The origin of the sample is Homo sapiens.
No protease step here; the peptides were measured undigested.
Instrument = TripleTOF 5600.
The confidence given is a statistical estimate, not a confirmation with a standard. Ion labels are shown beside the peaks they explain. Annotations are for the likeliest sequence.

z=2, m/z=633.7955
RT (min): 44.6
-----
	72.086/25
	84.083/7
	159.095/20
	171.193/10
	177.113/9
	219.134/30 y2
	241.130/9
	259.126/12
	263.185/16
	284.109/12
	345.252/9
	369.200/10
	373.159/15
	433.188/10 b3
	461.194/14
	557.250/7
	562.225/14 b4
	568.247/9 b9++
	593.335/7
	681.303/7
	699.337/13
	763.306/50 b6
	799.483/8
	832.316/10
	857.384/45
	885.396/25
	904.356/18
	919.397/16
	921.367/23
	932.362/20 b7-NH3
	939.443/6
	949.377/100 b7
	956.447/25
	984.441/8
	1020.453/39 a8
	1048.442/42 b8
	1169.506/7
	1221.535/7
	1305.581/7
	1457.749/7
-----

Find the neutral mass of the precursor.
Computed: 1265.576 Da. Method: (m/z − 1.00728) × 2.

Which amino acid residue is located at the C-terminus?
Residue: leucine or isoleucine (L/I).

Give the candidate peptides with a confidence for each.
REM[Oxidation]ESNWVSL
Probability correct: 99%

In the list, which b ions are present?
b3, b4, b6, b7, b8 and b9.

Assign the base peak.
The peak at m/z 949.377 is b7: the first 7 residues (REMESNW), charge 1+.

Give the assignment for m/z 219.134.
m/z 219.134 is identified as y2, representing the last 2 residues (SL), charge 1+.